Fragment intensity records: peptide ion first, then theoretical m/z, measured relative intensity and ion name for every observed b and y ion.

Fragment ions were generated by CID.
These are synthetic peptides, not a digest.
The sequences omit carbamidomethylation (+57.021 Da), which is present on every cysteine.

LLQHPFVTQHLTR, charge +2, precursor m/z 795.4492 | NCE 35
227.175 7 b2
276.167 19 y2
355.234 41 b3
389.251 32 y3
418.245 16 b7^2
427.746 3 y7^2
492.293 158 b4
501.280 10 y8^2
526.310 39 y4
549.806 74 y9^2
589.346 27 b5
601.327 11 b10^2
618.336 119 y10^2
654.368 56 y5
657.870 13 b11^2
682.365 77 y11^2
708.393 24 b12^2
736.414 69 b6
738.907 53 y12^2
755.416 132 y6
835.482 46 b7
854.484 66 y7
936.530 13 b8
1001.553 80 y8
1064.589 18 b9
1098.605 999 y9
1201.648 9 b10
1235.664 105 y10
1314.732 24 b11
1363.723 9 y11
1415.779 12 b12
1476.807 1 y12

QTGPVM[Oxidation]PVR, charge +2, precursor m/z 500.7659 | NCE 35
175.119 181 y1
230.114 77 b2
274.187 13 y2
287.135 19 b3
309.176 32 y5^2
357.702 176 y6^2
371.240 999 y3
384.188 4 b4
386.213 304 y7^2
436.737 32 y8^2
483.256 527 b5
518.276 428 y4
617.344 19 y5
630.292 27 b6
714.397 65 y6
727.344 2 b7
771.418 201 y7
826.413 51 b8
872.466 8 y8

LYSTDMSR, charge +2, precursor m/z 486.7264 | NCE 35
175.119 8 y1
262.151 15 y2
277.155 320 b2
305.137 1 y5^2
348.653 6 y6^2
364.187 49 b3
393.191 34 y3
430.184 27 y7^2
465.234 16 b4
508.218 36 y4
580.261 23 b5
609.266 69 y5
696.298 999 y6
711.302 7 b6
798.334 6 b7
859.361 39 y7

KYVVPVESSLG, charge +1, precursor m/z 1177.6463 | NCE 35
363.187 3 y4
391.234 13 b3
490.302 88 b4
492.230 14 y5
587.355 19 b5
591.298 4 y6
686.424 99 b6
688.351 677 y7
787.420 156 y8
815.466 254 b7
886.488 25 y9
902.498 180 b8
989.530 216 b9
1049.551 48 y10
1102.614 999 b10

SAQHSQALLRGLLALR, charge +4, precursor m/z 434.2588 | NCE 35
144.605 1 y2^2
159.076 46 b2
175.119 3 y1
180.124 3 y3^2
212.601 2 b4^2
236.666 3 y4^2
287.135 2 b3
288.203 13 y2
320.146 16 b6^2
321.719 1 y6^2
342.238 17 y9^3
355.664 20 b7^2
359.240 30 y3
364.868 2 b10^3
365.917 6 y10^3
399.769 8 y7^2
408.603 4 y11^3
412.206 35 b8^2
421.570 10 b12^3
424.194 9 b4
437.614 1 y12^3
456.311 79 y8^2
459.265 6 b13^3
468.749 1 b9^2
472.324 11 y4
483.300 74 y13^3
511.226 3 b5
512.853 126 y9^2
520.639 999 b15^3
525.986 477 y14^3
548.372 192 y10^2
549.665 164 y15^3
575.310 6 b11^2
612.401 14 y11^2
631.852 31 b12^2
639.284 7 b6
642.430 3 y6
655.917 31 y12^2
688.394 11 b13^2
710.322 11 b7
723.912 5 b14^2
724.446 5 y13^2
780.454 1 b15^2
823.406 1 b8
936.490 1 b9

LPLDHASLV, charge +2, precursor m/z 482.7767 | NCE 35
211.144 57 b2
231.170 147 y2
263.653 1 y5^2
288.661 3 b5^2
318.202 20 y3
321.166 1 y6^2
324.179 32 b6^2
324.228 32 b3
367.695 257 b7^2
377.708 33 y7^2
389.239 22 y4
424.237 638 b8^2
426.235 999 y8^2
439.255 27 b4
526.298 27 y5
576.314 82 b5
641.325 53 y6
647.351 110 b6
734.383 492 b7
754.409 226 y7
847.467 380 b8
851.462 160 y8

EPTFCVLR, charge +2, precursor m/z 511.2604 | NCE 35
175.119 232 y1
227.103 4 b2
274.155 3 y4^2
288.203 552 y2
328.150 3 b3
347.689 37 y5^2
387.271 332 y3
398.213 432 y6^2
446.739 19 y7^2
475.219 27 b4
547.302 999 y4
635.249 4 b5
694.370 174 y5
734.318 3 b6
795.418 95 y6
847.402 6 b7
892.471 3 y7

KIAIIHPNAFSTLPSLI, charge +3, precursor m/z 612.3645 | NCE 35
245.186 18 y2
270.199 4 b5^2
332.218 3 y3
338.729 1 b6^2
429.271 498 y4
444.277 1 b8^2
479.795 1 b9^2
539.392 3 b5
542.355 8 y5
553.329 31 b10^2
596.846 17 b11^2
643.403 2 y6
647.369 23 b12^2
648.851 1 y12^2
676.450 3 b6
703.911 999 b13^2
730.435 2 y7
752.438 19 b14^2
795.954 197 b15^2
797.454 25 y15^2
852.496 216 b16^2
1105.652 1 b10
1293.731 1 b12
1406.815 1 b13

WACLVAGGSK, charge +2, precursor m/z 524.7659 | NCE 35
210.116 3 y5^2
234.145 20 y2
258.124 286 b2
291.166 25 y3
316.192 7 y7^2
348.188 159 y4
396.208 112 y8^2
418.154 218 b3
419.225 285 y5
431.726 97 y9^2
518.293 516 y6
531.238 51 b4
630.307 167 b5
631.377 272 y7
701.344 84 b6
758.365 33 b7
791.408 999 y8
815.387 18 b8
862.445 195 y9
902.419 47 b9

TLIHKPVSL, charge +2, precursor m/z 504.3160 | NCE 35
215.139 300 b2
219.134 75 y2
233.145 5 b4^2
272.179 6 y5^2
318.202 22 y3
328.223 38 b3
340.708 187 y6^2
345.719 11 b6^2
395.253 50 b7^2
397.250 999 y7^2
415.255 107 y4
438.769 405 b8^2
453.792 60 y8^2
465.282 142 b4
543.350 216 y5
593.377 51 b5
680.409 426 y6
690.430 8 b6
789.498 114 b7
793.493 432 y7
876.530 46 b8
906.577 2 y8

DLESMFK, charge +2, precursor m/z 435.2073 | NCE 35
147.113 18 y1
229.118 324 b2
294.181 53 y2
321.152 3 y5^2
358.161 83 b3
377.694 22 y6^2
425.222 31 y3
445.193 7 b4
512.254 283 y4
576.233 12 b5
641.296 999 y5
723.302 27 b6
754.380 2 y6

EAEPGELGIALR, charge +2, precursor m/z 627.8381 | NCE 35
201.087 25 b2
288.203 53 y2
321.719 1 y6^2
330.130 147 b3
359.240 221 y3
427.182 20 b4
463.277 999 y9^2
472.324 48 y4
484.204 5 b5
527.798 160 y10^2
529.346 294 y5
563.317 4 y11^2
613.246 47 b6
642.430 308 y6
726.330 58 b7
771.472 27 y7
783.352 11 b8
828.494 24 y8
896.436 59 b9
925.547 822 y9
967.473 18 b10
1054.589 23 y10
1080.557 15 b11
1125.626 1 y11

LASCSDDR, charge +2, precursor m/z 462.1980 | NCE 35
175.119 73 y1
185.128 337 b2
272.160 86 b3
290.146 223 y2
326.621 20 y5^2
370.137 539 y6^2
405.173 112 y3
432.191 115 b4
492.205 215 y4
519.223 37 b5
634.250 112 b6
652.236 136 y5
739.268 999 y6
749.277 35 b7
810.305 112 y7

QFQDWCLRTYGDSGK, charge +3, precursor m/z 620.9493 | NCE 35
204.134 19 y2
232.111 6 y5^2
276.134 67 b2
291.166 231 y3
313.643 15 y6^2
364.167 16 y7^2
404.193 24 b3
406.193 17 y4
442.217 194 y8^2
463.215 149 y5
498.759 194 y9^2
519.220 29 b4
567.761 51 b8^2
578.774 649 y10^2
626.278 29 y6
671.814 999 y11^2
699.817 32 b10^2
705.299 31 b5
727.326 98 y7
728.327 53 b11^2
729.328 775 y12^2
785.841 114 b12^2
793.357 410 y13^2
857.868 64 b14^2
883.427 4 y8
978.414 3 b7
996.511 67 y9
1134.515 1 b8
1235.563 2 b9